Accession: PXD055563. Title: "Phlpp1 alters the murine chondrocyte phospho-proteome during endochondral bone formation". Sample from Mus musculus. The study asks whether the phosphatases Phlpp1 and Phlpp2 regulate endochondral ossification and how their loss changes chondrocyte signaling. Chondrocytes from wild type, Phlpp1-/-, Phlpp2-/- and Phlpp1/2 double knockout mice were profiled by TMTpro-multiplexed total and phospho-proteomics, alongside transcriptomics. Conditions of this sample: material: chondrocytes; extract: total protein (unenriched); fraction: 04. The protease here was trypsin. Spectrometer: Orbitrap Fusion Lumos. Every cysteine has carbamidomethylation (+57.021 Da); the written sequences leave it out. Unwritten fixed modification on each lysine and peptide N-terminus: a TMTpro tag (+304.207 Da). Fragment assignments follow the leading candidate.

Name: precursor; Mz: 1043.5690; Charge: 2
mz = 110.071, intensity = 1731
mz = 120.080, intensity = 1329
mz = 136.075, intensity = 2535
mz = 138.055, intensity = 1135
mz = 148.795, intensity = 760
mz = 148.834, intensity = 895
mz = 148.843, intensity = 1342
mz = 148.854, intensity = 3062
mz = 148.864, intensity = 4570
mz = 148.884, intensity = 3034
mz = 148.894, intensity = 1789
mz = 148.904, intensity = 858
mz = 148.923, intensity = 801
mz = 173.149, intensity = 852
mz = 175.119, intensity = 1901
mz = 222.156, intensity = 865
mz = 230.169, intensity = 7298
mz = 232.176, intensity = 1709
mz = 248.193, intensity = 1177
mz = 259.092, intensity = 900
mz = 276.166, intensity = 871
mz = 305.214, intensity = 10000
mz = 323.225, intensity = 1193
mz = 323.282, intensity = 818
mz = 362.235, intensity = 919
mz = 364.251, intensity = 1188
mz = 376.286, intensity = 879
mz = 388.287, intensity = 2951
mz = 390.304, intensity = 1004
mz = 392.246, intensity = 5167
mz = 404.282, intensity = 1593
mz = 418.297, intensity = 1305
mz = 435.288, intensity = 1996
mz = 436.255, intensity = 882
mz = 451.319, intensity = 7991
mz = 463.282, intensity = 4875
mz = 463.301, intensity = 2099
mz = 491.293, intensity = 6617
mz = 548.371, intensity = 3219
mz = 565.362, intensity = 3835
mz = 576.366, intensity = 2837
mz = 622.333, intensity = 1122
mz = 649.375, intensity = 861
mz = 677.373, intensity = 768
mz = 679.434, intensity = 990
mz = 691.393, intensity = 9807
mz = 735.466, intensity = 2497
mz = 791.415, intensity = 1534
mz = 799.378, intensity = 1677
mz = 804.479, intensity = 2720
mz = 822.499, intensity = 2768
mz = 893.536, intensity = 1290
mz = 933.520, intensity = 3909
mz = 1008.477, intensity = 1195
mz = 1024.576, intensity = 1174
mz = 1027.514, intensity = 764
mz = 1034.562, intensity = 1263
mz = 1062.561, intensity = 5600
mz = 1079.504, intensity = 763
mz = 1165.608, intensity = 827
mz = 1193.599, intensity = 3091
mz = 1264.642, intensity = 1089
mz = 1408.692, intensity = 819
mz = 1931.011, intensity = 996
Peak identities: y1+ +K = 451.319, y2+ +N = 565.362, y4+ +GL = 735.466, y5+ +S = 822.499, y6+ +A = 893.536, y7+ +M = 1024.576, b1+ +S = 392.246, b2+ +A = 463.282, b3+ +I = 576.366, b4+ +D = 691.393, b5+ +L = 804.479, b6+ +E = 933.520, b7+ +E = 1062.561, b8+ +M = 1193.599, b9+ +A = 1264.642, b11+ +SG = 1408.692, a1+ = 364.251, a2+ = 435.288, a3+ = 548.371, a8+ = 1165.608, p-H2O++ = 1034.562, int EE = 259.092, intact tag = 305.214
Putative peptide: SAIDLEEMASGLNK (confidence 99%)
Elemental formula: C77[13C]14H154N18[15N]4O30S
Intensity explained: 53%